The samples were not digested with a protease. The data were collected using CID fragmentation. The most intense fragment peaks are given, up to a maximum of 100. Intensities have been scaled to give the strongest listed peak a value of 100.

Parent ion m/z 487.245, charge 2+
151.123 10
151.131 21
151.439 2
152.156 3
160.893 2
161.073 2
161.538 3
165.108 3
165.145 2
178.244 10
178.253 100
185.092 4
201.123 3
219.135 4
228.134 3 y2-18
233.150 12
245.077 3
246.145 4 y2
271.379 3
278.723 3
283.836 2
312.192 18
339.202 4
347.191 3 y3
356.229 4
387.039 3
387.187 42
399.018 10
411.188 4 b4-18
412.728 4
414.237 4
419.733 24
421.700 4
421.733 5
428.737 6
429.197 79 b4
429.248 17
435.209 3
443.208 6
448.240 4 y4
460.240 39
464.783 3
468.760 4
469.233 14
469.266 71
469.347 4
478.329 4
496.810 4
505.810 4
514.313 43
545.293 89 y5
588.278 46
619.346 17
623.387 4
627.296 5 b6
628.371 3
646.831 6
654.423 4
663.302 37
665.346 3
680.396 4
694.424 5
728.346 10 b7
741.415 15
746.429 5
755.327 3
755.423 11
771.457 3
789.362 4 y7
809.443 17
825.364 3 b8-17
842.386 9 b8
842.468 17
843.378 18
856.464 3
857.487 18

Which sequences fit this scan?
ALDEPTTNL [99%]
Probably mixed in: KLNPGIAYV [z=2] - b3 356.229, y6 619.346, b6 623.387, b7 694.424, b8 857.487